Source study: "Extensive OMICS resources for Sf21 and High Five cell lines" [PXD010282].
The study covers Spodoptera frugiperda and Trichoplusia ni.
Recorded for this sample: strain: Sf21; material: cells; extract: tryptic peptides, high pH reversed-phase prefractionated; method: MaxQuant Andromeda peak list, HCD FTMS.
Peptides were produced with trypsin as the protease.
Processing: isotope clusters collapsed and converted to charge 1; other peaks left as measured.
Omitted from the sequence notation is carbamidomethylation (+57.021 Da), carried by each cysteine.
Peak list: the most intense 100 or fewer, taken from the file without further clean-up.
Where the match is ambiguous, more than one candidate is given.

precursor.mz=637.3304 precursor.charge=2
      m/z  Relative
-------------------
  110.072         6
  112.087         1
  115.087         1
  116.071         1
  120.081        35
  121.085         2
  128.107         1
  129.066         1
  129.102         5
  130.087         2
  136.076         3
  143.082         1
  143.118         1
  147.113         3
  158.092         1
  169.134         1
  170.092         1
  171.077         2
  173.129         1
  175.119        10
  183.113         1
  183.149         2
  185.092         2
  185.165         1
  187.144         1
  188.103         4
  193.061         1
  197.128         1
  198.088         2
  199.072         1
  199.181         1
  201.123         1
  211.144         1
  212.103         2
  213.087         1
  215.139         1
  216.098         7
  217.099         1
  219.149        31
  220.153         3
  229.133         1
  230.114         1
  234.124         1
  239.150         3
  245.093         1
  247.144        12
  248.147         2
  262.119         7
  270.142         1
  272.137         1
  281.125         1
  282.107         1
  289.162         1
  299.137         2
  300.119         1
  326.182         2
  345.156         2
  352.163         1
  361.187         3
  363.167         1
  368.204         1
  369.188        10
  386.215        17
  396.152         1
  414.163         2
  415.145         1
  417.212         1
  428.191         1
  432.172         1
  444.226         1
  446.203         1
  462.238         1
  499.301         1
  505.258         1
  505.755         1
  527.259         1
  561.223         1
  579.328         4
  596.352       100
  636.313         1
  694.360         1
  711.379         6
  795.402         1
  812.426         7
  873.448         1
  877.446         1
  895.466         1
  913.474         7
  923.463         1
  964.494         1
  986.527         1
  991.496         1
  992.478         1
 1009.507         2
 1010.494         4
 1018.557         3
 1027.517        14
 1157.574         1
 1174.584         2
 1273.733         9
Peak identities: 175.119 y1 +R, 289.162 y2 +N, 386.215 y3 +P, 499.301 y4 +L, 596.352 y5 +P, 711.379 y6 +D, 812.426 y7 +T, 913.474 y8 +T, 1027.517 y9 +N, 1174.584 y10 +F, 247.144 b2 +VF, 361.187 b3 +N, 462.238 b4 +T, 158.092 y1-NH3, 272.137 y2-NH3, 368.204 y3-H2O, 369.188 y3-NH3, 579.328 y5-NH3, 795.402 y7-NH3, 895.466 y8-H2O, 1009.507 y9-H2O, 1010.494 y9-NH3, 505.258 y9-H2O++, 229.133 b2-H2O, 444.226 b4-H2O, 219.149 a2, 183.149 PL-CO internal, 185.092 DP-CO internal, 188.103 NT-CO internal, 198.088 NT-H2O internal, 211.144 PL internal, 212.103 PN internal, 213.087 DP internal, 216.098 NT internal, 234.124 FN-CO internal, 262.119 FN internal, 345.156 FNT-H2O internal, 363.167 FNT internal, 432.172 NTTD internal, 112.087 imm(R-NH3), 120.081 imm(F), 121.085 imm(F) isotope, 217.099 NT internal isotope, 220.153 a2 isotope, 248.147 b2 isotope, 505.755 y9-H2O++ isotope
Sequences that fit:
1) VFNTTDPLPNR	near certain
Mods: none | Matched intensity: 80% | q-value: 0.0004 | Observed mass: 1272.646 Da | Order taken from the database: none